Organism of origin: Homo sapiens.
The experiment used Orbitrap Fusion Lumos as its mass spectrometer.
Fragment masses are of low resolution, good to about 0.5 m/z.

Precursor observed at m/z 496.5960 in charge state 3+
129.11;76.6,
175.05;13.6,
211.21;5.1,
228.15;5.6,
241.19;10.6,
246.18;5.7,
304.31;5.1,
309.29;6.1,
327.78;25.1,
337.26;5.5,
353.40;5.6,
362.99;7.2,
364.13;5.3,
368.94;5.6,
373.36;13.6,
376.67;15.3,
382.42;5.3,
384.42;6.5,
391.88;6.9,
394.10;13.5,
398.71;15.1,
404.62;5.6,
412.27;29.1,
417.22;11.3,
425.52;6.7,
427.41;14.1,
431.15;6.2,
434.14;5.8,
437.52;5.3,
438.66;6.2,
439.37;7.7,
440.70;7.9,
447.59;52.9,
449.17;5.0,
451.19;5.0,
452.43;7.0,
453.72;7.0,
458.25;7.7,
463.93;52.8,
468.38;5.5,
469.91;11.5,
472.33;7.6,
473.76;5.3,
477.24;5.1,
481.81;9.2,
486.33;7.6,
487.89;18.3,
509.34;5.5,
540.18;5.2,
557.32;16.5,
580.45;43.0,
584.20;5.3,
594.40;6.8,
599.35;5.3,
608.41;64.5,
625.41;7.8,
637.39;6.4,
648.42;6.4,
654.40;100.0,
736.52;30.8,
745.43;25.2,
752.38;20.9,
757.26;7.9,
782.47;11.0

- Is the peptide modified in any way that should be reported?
  Yes. Present: phosphorylation on S10.

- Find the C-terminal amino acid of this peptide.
  That is arginine (R).

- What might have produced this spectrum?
  RAPSPVKPAS[Phospho]LER [very high]

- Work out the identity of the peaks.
  654.40,y6-H3PO4+
129.11,a1+
608.41,b6+
463.93,prec-H3PO4+++
736.52,b7+
412.27,b4+
327.78,y6-H3PO4++
752.38,y6+
557.32,y5-H3PO4+
376.67,y6++
175.05,y1+
417.22,y3+ or b8++
782.47,y7-H3PO4+
486.33,y4-H3PO4+
391.88,y7-H3PO4++
228.15,b2+
509.34,b5+
584.20,y4+
304.31,y2+

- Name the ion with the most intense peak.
  For m/z 654.40, the assignment is y6-H3PO4+: the last 6 residues (PASLER), charge 1+ after loss of phosphoric acid.

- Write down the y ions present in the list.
  y1, y2, y4 and y6.

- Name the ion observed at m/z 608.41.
  m/z 608.41 corresponds to b6+, i.e. the first 6 residues (RAPSPV), charge 1+.

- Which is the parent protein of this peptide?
  SH3 and multiple ankyrin repeat domains protein 3 (SHANK3, Q9BYB0), residues 1649 to 1661.